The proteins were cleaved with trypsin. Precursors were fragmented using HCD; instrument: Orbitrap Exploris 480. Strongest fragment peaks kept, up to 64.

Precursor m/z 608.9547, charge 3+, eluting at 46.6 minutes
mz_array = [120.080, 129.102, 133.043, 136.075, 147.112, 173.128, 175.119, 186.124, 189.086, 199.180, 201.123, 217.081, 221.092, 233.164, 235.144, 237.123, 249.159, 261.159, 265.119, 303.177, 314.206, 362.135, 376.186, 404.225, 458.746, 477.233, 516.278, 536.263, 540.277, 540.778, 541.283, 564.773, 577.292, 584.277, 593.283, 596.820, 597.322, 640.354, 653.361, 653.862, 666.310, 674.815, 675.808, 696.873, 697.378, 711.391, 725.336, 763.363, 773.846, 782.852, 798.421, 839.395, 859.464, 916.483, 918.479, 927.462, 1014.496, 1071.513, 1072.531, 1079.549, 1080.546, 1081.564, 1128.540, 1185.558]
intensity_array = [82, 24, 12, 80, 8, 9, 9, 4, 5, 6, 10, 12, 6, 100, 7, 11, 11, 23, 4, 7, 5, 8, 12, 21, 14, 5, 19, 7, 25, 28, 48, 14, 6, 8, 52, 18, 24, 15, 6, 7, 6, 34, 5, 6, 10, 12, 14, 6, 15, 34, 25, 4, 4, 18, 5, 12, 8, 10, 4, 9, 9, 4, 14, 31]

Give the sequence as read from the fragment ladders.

Converting the precursor at m/z 608.9547 (3+) to neutral mass gives 1823.842 Da.

Take water plus a proton (19.018) as the start and read the y series from the C-terminus:
y1 175.119: +156.101 = R
y2 303.177: +128.058 = Q
y3 404.225: +101.048 = T
y4 541.283: +137.058 = H
y5 640.354: +99.071 = V
y6 711.391: +71.037 = A
y7 798.421: +87.030 = S
y8 927.462: +129.041 = E
y9 1014.496: +87.034 = S
y10 1071.513: +57.017 = G
y11 1128.540: +57.027 = G
y12 1185.558: +57.018 = G
From the final y ion to the whole peptide (MH+): 639.29 = a gap of unknown composition

b ions read from the N-terminal end; the starting point is a proton (1.007):
b2 261.159: +260.152 = a gap that could be F + L/I
b3 376.186: +115.027 = D
b4 477.233: +101.047 = T

Between the cleavages of b 477.233 and y 1185.558, by the precursor mass: 163.07 = Y

From these steps alone: <260.152>DTYGGGSESAVHTQR.

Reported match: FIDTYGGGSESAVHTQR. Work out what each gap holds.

FI accounts for the 260.152 gap (calc. 260.152).
Whole peptide: calculated 1823.844 Da, measured 1823.842.

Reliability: very strong, 99%
Matched peaks:
120.080: Imm-F
136.075: Imm-Y
175.119: y(1)
189.086: internal DT-CO
217.081: internal DT
233.164: a(2)
237.123: internal TY-CO
261.159: b(2)
265.119: internal TY
303.177: y(2)
376.186: b(3)
404.225: y(3)
477.233: b(4)
536.263: y(10)^2
541.283: y(4)
564.773: y(11)^2
584.277: y(12)-H2O^2
593.283: y(12)^2
640.354: y(5)
674.815: y(13)^2
711.391: y(6)
725.336: y(14)^2
773.846: y(15)-H2O^2
782.852: y(15)^2
798.421: y(7)
839.395: y(16)^2
927.462: y(8)
1014.496: y(9)
1071.513: y(10)
1128.540: y(11)
1185.558: y(12)
Apparently also in the isolation window: YGKEVADNC[Carbamidomethyl]SILYGGSAKPSNAK (4+), giving y(1) 147.112, b(2) 221.092, y(5) 516.278, b(7) 763.363, y(9) 859.464, y(10) 916.483, y(11) 1079.549